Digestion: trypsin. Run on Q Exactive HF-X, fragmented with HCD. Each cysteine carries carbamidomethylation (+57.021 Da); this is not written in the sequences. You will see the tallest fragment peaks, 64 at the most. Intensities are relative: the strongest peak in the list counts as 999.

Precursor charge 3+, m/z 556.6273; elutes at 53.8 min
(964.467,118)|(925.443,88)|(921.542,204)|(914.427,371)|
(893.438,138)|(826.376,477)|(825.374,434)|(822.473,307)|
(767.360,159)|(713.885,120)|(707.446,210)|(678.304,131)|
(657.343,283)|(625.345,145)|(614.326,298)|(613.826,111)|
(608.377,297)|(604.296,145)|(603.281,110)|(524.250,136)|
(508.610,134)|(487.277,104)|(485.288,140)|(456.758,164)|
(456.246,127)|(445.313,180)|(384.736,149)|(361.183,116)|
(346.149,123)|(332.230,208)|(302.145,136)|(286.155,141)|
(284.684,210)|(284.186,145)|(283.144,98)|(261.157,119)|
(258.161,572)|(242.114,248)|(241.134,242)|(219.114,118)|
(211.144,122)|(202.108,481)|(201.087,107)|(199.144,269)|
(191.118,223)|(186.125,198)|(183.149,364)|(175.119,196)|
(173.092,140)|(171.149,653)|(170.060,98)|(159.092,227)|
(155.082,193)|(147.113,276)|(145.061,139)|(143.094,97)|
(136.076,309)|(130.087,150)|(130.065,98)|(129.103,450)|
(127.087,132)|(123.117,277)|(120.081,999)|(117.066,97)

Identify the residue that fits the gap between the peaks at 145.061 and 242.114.
The gap is 97.053, which matches proline (P), residue mass 97.053.

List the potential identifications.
{"SGPLSSAM[+15.9949]VDVYLGKK": "99%"}

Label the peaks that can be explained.
117.066 -> a2, 129.103 -> y1-H2O, 130.087 -> y1-NH3, 136.076 -> imm. Y, 145.061 -> b2, 147.113 -> y1, 242.114 -> b3, 332.230 -> y3, 445.313 -> y4, 456.246 -> int(PLSSA), 508.610 -> y14(3+), 603.281 -> int(PLSSAM[+15.9949]), 608.377 -> y5, 613.826 -> y11(2+), 625.345 -> y12-CH4SO(2+), 657.343 -> y12(2+), 707.446 -> y6, 713.885 -> y13(2+), 822.473 -> y7, 921.542 -> y8